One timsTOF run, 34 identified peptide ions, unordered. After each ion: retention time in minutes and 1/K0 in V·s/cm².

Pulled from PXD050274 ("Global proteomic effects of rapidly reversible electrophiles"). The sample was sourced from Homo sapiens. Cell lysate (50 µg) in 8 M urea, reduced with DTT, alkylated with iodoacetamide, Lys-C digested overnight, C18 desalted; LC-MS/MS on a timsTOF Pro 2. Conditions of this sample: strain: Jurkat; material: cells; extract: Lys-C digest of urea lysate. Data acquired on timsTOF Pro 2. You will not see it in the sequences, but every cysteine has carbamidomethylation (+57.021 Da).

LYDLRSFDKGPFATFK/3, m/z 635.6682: 38.0 min, 1/K0 0.860
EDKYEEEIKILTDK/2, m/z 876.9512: 31.6 min, 1/K0 1.120
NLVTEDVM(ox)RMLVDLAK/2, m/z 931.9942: 47.8 min, 1/K0 1.189
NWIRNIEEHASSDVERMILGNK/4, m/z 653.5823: 43.5 min, 1/K0 0.908
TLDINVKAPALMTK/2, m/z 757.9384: 33.1 min, 1/K0 1.052
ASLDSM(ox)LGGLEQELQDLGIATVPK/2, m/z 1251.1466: 53.2 min, 1/K0 1.263
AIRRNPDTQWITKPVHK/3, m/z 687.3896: 20.1 min, 1/K0 0.883
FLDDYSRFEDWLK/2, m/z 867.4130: 42.9 min, 1/K0 1.129
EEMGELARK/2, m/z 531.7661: 17.9 min, 1/K0 0.830
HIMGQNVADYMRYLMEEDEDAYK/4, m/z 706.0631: 42.9 min, 1/K0 0.911
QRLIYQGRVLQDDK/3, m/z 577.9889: 23.1 min, 1/K0 0.844
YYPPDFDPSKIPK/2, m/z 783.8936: 32.0 min, 1/K0 1.044
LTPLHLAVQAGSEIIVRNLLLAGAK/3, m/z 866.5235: 50.4 min, 1/K0 1.101
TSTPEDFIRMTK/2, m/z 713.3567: 30.5 min, 1/K0 0.980
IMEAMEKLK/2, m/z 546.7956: 25.0 min, 1/K0 0.883
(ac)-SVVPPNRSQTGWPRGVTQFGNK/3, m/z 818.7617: 31.1 min, 1/K0 0.956
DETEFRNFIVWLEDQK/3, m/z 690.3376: 50.4 min, 1/K0 0.884
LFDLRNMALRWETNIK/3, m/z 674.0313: 42.3 min, 1/K0 0.922
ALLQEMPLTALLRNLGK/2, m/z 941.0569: 49.9 min, 1/K0 1.188
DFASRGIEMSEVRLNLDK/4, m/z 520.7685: 34.3 min, 1/K0 0.792
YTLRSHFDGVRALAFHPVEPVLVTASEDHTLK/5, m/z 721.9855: 35.5 min, 1/K0 0.987
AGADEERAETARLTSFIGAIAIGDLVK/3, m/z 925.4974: 49.1 min, 1/K0 1.004
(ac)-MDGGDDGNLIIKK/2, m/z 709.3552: 29.8 min, 1/K0 0.996
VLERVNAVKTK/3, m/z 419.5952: 16.6 min, 1/K0 0.716
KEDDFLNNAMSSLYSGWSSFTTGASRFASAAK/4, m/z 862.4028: 52.0 min, 1/K0 1.013
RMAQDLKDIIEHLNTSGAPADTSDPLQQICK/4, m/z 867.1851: 40.0 min, 1/K0 0.912
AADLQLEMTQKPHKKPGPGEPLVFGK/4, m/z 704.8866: 27.4 min, 1/K0 0.968
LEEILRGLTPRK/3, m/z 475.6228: 28.2 min, 1/K0 0.761
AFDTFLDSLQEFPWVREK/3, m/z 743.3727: 50.3 min, 1/K0 0.931
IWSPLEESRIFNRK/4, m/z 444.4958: 34.2 min, 1/K0 0.721
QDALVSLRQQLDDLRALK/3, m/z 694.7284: 40.4 min, 1/K0 0.923
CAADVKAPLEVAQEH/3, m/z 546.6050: 26.1 min, 1/K0 0.858
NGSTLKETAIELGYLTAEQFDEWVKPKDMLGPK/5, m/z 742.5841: 50.7 min, 1/K0 0.961
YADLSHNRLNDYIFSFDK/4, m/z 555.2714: 37.7 min, 1/K0 0.820